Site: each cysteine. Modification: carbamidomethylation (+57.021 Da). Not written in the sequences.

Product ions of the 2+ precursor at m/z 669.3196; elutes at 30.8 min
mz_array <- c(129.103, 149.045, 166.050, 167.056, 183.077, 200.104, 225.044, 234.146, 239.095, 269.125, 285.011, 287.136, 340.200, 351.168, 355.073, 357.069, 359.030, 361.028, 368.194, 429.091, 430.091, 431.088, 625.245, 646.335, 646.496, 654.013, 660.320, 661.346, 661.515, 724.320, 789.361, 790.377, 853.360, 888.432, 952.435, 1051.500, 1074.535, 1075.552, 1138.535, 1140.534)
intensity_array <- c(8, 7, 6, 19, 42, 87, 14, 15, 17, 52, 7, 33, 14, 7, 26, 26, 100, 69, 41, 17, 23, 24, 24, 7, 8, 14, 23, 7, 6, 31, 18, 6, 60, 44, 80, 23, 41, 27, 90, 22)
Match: AQSVVEVM[+15.9949]EDSK
Estimated confidence: 0.99
Modified residues: oxidation on M8
Molecular formula: C54H92N14O23S
Calculated mass: 1336.6180 Da
Explained intensity: 60%
Bond coverage: 7 of 11
Measured neutral mass: 1336.625 Da
Residues the ladder does not order: A1-Q2, M8-D10, S11-K12
Fragment assignments: 129.103 -> y1-H2O, 183.077 -> b2-NH3, 200.104 -> b2, 234.146 -> y2, 269.125 -> b3-H2O, 287.136 -> b3, 368.194 -> b4-H2O, 625.245 -> y5, 660.320 -> precursor-H2O^2+, 724.320 -> y6, 789.361 -> y7-CH4SO, 853.360 -> y7, 888.432 -> y8-CH4SO, 952.435 -> y8, 1051.500 -> y9, 1074.535 -> y10-CH4SO, 1138.535 -> y10

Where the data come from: The sample is from Homo sapiens. Which fragmentation method? HCD.